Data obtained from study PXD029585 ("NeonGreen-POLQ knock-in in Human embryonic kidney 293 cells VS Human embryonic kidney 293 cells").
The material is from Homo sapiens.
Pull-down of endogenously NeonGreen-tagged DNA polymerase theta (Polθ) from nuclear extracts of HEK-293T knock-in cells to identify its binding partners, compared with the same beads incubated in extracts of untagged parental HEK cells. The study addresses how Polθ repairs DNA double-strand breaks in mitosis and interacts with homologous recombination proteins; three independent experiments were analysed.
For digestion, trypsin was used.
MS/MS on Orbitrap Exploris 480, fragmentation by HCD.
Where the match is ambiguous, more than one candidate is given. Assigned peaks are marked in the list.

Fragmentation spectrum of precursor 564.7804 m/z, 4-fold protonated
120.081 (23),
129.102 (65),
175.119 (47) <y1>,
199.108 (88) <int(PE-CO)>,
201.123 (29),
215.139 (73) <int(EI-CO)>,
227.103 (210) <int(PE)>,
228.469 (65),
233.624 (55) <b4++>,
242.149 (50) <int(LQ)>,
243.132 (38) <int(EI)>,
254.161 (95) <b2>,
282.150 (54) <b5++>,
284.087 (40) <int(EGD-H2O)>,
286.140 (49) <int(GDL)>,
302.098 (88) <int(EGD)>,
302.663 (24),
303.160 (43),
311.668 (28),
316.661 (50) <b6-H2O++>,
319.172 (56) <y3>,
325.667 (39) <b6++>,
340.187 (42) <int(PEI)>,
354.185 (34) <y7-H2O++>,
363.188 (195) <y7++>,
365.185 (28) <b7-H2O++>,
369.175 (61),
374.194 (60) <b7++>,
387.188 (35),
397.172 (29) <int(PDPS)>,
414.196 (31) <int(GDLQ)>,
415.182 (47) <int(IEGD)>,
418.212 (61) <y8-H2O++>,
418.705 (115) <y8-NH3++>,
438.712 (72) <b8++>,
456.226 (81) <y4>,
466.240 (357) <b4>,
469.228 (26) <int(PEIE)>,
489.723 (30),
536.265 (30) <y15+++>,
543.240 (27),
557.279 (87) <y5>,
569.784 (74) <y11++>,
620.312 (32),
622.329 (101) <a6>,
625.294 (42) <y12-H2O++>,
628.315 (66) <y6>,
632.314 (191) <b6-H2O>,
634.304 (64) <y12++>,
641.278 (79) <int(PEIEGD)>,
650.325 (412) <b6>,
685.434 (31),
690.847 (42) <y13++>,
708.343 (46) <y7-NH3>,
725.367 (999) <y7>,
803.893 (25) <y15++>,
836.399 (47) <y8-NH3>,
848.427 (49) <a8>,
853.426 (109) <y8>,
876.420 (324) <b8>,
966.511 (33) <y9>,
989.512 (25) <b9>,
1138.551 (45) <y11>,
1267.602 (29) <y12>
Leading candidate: PRPDPSPEIEGDLQPATHGSR
Certainty: fairly confident, 90%
Modifications: none
Formula: C95H150N30O34
Measured neutral mass: 2255.092 Da
Order taken from the database: P1-R2, P3-D4, G11-D12, G19-S20